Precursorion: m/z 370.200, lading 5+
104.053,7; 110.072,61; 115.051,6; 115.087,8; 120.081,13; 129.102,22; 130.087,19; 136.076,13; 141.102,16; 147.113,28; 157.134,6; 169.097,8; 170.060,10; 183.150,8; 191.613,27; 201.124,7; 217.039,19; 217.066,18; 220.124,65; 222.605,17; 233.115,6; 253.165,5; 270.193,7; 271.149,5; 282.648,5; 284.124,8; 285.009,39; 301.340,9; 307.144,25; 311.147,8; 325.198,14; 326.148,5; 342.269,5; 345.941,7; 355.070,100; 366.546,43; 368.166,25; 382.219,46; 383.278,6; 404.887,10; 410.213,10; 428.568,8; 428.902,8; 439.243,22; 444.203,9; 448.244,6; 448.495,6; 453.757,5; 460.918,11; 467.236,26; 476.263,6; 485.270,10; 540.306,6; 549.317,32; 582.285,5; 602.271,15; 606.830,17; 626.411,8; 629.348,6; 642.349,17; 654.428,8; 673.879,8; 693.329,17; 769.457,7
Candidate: GGD(-18.01)RVPADLRIISAHGCK, probability 85%
Share of listed intensity explained: 45%
Cleavages seen: 10 of 17
From protein: Sodium/potassium-transporting ATPase subunit alpha-3 (Atp1a3, Q6PIC6)
Species: Mus musculus
Measured neutral mass: 1845.964 Da
Identified fragments:
m/z 110.072: immonium H
m/z 115.051: b2
m/z 129.102: y1-H2O
m/z 130.087: y1-NH3
m/z 147.113: y1
m/z 222.605: y4^2
m/z 282.648: b6^2
m/z 284.124: int(PAD)
m/z 307.144: y3
m/z 311.147: int(GD(-18.01)R)
m/z 366.546: y10^3
m/z 368.166: b4
m/z 383.278: int(LRI)
m/z 404.887: y11^3
m/z 410.213: int(GD(-18.01)RV)
m/z 428.568: y12^3
m/z 428.902: y12^3+i
m/z 439.243: a5
m/z 444.203: y4
m/z 460.918: y13^3
m/z 467.236: b5
m/z 540.306: y10-H2O^2
m/z 549.317: y10^2
m/z 602.271: y6
m/z 606.830: y11^2
m/z 642.349: y12^2

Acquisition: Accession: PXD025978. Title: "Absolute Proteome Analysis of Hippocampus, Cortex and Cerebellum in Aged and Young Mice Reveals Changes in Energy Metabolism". The sample under study is from Mus musculus. The sample: strain: C57BL/10J; extract: SDS lysate, MED FASP LysC and trypsin digest. For digestion, trypsin was used. Which instrument and fragmentation? Q Exactive HF and HCD.